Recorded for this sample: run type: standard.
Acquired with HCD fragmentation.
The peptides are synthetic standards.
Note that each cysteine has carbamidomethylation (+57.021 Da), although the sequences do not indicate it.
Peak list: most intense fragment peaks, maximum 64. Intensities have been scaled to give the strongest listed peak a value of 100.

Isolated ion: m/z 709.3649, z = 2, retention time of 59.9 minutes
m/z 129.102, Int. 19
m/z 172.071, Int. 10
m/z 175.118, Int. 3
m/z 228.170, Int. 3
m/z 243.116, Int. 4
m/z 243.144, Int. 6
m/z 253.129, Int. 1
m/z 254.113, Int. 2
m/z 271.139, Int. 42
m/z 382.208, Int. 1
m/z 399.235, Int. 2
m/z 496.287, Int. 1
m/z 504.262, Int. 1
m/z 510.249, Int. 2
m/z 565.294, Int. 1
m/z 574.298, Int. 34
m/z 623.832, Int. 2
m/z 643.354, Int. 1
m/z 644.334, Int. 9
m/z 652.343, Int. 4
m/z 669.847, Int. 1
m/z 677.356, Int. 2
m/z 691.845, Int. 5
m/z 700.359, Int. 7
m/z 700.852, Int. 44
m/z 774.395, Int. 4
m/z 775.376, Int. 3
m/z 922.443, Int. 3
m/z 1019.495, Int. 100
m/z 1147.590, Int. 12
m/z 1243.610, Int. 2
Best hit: NGVKPFMPTAAER [secure]
PTMs: none
Error: -2.2 ppm
Matched intensity: 90%
Backbone bonds with an ion: 8 of 12
Measured neutral mass: 1416.715 Da
Order not fixed by the main ion series: P8-E12
Matched peaks: 172.071: b2; 175.118: y1; 228.170: int(VK); 243.144: a3; 253.129: b3-H2O; 254.113: b3-NH3; 271.139: b3; 382.208: b4-NH3; 399.235: b4; 496.287: b5; 504.262: int(KPFM); 510.249: y9²⁺; 565.294: y10-H2O²⁺; 574.298: y10²⁺; 623.832: y11²⁺; 643.354: b6; 644.334: y6; 652.343: y12²⁺; 700.359: precursor-H2O²⁺; 700.852: precursor-NH3²⁺; 774.395: b7; 775.376: y7; 922.443: y8; 1019.495: y9; 1147.590: y10; 1243.610: b12